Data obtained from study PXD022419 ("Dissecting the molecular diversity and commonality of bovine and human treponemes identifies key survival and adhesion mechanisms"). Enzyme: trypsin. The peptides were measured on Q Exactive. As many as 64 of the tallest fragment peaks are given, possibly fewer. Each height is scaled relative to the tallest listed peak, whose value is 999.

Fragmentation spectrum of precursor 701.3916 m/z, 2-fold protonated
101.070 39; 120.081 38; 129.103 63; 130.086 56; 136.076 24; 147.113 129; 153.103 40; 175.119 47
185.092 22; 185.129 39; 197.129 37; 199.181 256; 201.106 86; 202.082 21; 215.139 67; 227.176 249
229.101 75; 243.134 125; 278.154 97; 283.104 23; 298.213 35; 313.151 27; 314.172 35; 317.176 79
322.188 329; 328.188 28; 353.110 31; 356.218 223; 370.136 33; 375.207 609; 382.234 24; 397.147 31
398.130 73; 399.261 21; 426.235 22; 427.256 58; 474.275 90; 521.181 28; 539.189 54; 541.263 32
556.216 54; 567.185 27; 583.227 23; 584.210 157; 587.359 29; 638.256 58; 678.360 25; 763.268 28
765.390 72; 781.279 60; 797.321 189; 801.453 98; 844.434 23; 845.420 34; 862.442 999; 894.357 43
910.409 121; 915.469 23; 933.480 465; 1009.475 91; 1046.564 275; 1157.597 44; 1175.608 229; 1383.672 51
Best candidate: ILEIAPSQIDFR (99%)
Molecular formula: C64H104N16O19
Error: +1.6 ppm
Matched intensity: 57%
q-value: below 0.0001
Order not fixed by the main ion series: Q8-D10
Labelled peaks: y7 862.442 | y8 933.480 | y2 322.188 | y9 1046.564 | a2 199.181 | b2 227.176 | y10 1175.608 | b3 356.218 | internal-LE 243.134 | y6 765.390 | internal-LE-CO 215.139 | internal-LEIA 427.256 | y1 175.119 | y10-H2O 1157.597 | internal-IA 185.129 | imm Q 101.070 | imm F 120.081 | internal-EIA 314.172 | y7-NH3 845.420 | internal-PSQID 541.263 | internal-PSQ 313.151 | y5 678.360 | y7-H2O 844.434 | y8-H2O 915.469 | internal-PS 185.092 | internal-PSQI 426.235
Likely interfering peptide: QGDNWVDIVPMK/2 at m/z 701.35, with y1 147.113 | y2 278.154 | y3 375.207 | y4 474.275 | y5 587.359 | y7 801.453